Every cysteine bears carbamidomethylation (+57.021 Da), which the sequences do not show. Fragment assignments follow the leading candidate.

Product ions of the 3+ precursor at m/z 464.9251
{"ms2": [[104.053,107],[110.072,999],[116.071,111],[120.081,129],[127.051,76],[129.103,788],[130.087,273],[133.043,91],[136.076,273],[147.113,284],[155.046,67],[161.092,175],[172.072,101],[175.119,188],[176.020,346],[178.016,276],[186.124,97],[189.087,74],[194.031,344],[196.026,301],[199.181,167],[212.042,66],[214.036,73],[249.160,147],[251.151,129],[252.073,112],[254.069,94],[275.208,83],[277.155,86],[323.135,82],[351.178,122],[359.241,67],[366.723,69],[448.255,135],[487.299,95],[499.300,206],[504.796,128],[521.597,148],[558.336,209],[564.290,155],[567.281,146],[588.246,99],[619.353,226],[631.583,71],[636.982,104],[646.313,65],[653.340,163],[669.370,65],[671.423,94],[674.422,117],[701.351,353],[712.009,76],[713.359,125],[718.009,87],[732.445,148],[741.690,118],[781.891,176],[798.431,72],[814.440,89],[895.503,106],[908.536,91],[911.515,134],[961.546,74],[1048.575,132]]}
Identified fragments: 175.119 = y1, 619.353 = y5, 732.445 = y6, 366.723 = y6²⁺, 895.503 = y7, 448.255 = y7²⁺, 504.796 = y8²⁺, 172.072 = b2, 155.046 = b2-NH3, 136.076 = immonium Y
Top hit: GNNVLYISTQKR
Confidence: good
Molecular formula: C60H101N19O19 | Precursor mass error: +1.0 ppm | Matched intensity: 14% | Backbone bonds with an ion: 6 of 11 | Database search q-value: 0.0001 | Source protein: U6 snRNA-associated Sm-like protein LSm6 (Lsm6, P62313) | Residues: 67-78 | Species: Mus musculus | Neutral mass: 1391.753 Da | Order not fixed by the main ion series: G1-N2, N3-V4, S8-K11

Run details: In terms of species, the sample is from Mus musculus. The sample: genotype: wild type; health: healthy. Digest: trypsin. Fragmentation: HCD; instrument: Q Exactive HF-X.